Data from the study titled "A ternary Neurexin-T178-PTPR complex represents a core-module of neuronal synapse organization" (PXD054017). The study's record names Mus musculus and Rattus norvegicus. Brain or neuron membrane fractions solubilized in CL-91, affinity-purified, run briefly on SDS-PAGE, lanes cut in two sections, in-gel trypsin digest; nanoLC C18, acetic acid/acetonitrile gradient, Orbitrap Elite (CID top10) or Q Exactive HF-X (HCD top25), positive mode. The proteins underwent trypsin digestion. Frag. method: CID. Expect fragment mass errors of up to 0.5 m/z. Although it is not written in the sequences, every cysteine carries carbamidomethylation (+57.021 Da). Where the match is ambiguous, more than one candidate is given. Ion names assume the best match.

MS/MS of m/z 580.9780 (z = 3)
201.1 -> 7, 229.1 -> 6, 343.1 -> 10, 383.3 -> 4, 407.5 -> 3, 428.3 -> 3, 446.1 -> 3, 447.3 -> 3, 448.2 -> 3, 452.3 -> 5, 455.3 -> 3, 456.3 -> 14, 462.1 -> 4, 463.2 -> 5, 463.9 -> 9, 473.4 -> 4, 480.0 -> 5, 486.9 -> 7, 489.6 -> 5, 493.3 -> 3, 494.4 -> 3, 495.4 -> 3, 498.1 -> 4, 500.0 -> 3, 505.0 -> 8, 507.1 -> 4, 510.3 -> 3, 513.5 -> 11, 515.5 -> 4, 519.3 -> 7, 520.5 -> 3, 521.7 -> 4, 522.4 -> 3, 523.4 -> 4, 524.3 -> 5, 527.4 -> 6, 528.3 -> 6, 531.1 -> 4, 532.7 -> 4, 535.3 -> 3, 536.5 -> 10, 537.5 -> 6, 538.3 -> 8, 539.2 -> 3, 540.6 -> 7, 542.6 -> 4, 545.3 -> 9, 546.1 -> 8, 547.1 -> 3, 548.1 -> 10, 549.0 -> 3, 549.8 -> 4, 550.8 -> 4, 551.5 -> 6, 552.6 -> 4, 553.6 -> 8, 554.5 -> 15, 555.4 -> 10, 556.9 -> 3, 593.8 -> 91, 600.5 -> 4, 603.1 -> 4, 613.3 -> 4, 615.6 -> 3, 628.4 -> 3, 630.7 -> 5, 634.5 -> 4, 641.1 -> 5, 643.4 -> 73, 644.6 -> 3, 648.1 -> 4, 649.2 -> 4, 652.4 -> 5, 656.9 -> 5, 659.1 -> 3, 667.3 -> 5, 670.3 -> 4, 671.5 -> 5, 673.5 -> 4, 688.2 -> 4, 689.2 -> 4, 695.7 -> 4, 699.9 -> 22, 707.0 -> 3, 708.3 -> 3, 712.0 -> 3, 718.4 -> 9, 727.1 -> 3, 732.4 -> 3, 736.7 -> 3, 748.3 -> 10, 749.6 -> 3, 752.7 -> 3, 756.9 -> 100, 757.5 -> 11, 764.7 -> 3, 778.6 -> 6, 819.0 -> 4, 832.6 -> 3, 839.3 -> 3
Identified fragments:
* 229.1 = b2+
* 343.1 = b3+
* 456.3 = b4+
* 505.0 = y13+++
* 536.5 = y9-H2O++
* 538.3 = b5-NH3+
* 539.2 = b5-NH3+ 13C
* 545.3 = y9++
* 593.8 = y10++
* 643.4 = y11++
* 652.4 = b6+
* 699.9 = y12++
* 756.9 = y13++
Candidate sequences:
#1 DINLVPTRQEVEAEK | 0.98
PTMs: none
Elemental formula: C74H125N21O27
Taxon: Mus musculus
Residues the ladder does not order: D1-I2, T7-K15